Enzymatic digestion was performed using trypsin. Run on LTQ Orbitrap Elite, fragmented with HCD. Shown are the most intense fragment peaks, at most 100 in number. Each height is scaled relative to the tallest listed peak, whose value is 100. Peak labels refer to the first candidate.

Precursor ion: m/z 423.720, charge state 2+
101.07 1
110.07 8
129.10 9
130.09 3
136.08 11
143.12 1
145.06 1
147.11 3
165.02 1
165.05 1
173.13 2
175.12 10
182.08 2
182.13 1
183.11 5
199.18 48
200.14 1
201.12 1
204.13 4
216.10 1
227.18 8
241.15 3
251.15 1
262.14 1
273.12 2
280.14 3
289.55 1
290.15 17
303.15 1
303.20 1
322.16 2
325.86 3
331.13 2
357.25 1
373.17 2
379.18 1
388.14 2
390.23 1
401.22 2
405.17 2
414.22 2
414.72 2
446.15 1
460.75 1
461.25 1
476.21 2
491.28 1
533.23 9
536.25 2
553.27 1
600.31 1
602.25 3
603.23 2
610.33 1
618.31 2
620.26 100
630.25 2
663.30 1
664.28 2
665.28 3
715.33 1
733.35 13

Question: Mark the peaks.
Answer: 145.06 is int(SG), 173.13 is int(IS-CO), 175.12 is y_1, 183.11 is int(IS-H2O), 199.18 is a_2, 201.12 is int(IS), 216.10 is int(SGA), 227.18 is b_2, 273.12 is y_2-NH3, 290.15 is y_2, 331.13 is int(SGAD), 388.14 is y_3-NH3, 405.17 is y_3, 414.72 is prec-H2O²⁺, 476.21 is y_4, 533.23 is y_5, 602.25 is y_6-H2O, 603.23 is y_6-NH3, 620.26 is y_6, 715.33 is y_7-H2O, 733.35 is y_7

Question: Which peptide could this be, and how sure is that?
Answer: LISGADDR
Estimated probability: 99%
Other candidates: none found

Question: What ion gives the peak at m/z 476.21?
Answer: m/z 476.21 is identified as y_4, representing the last 4 residues (ADDR), charge 1+.

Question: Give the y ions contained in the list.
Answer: y1, y2, y3, y4, y5, y6 and y7.

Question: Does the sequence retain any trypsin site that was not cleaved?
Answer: No missed cleavages.

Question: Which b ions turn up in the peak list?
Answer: b2.